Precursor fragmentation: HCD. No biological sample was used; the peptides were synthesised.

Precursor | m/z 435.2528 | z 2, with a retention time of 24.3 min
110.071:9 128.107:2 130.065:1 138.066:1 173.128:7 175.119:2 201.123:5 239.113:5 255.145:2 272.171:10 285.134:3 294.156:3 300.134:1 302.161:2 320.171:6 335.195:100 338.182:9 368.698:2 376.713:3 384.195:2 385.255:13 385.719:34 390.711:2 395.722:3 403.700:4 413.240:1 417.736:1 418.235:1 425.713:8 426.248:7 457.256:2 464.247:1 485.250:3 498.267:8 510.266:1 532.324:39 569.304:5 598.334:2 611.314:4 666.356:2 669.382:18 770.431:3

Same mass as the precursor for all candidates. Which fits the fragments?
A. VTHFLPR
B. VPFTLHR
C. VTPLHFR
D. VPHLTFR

A = VTHFLPR. Tally of matched b and y ions: 12 for A, 3 for B, 6 for C and 3 for D.

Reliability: near certain
Identified fragments: immonium H 110.071, a2 173.128, y1 175.119, b2 201.123, TH internal 239.113, y2-NH3 255.145, y2 272.171, HF internal 285.134, b3-H2O 320.171, y5++ 335.195, b3 338.182, y6-H2O++ 376.713, y3 385.255, y6++ 385.719, precursor-H2O++ 426.248, a4 457.256, b4 485.250, y4 532.324, b5 598.334, y5 669.382, y6 770.431